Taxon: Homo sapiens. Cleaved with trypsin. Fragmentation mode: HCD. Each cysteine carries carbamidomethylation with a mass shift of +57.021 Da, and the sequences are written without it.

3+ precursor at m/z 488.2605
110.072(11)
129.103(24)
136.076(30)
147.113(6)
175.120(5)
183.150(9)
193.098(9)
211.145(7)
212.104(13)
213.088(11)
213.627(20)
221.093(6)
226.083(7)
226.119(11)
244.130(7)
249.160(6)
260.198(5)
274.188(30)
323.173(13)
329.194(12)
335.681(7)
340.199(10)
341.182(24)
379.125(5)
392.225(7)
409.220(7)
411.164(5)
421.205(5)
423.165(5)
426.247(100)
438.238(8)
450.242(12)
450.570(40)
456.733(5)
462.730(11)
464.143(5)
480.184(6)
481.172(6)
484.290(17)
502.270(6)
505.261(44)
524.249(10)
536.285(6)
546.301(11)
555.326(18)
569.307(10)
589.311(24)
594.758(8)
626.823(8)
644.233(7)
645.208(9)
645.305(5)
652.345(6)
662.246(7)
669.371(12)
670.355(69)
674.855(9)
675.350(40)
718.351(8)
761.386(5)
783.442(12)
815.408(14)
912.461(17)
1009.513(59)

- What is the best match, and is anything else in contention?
  IPN(+0.98)KPPPEYPGPR (prob. 99%)

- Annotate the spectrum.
  136.076 → immonium Y
175.120 → y1
183.150 → a2
211.145 → b2
213.088 → internal PN(+0.98)
213.627 → y4^2
244.130 → internal N(+0.98)K
329.194 → y3
341.182 → internal PN(+0.98)K
409.220 → y4-17
426.247 → y4
438.238 → internal PN(+0.98)KP
450.570 → y12^3
456.733 → y8^2
505.261 → y9^2
569.307 → y10^2
589.311 → y5
626.823 → y11^2
675.350 → y12^2
718.351 → y6
815.408 → y7
912.461 → y8
1009.513 → y9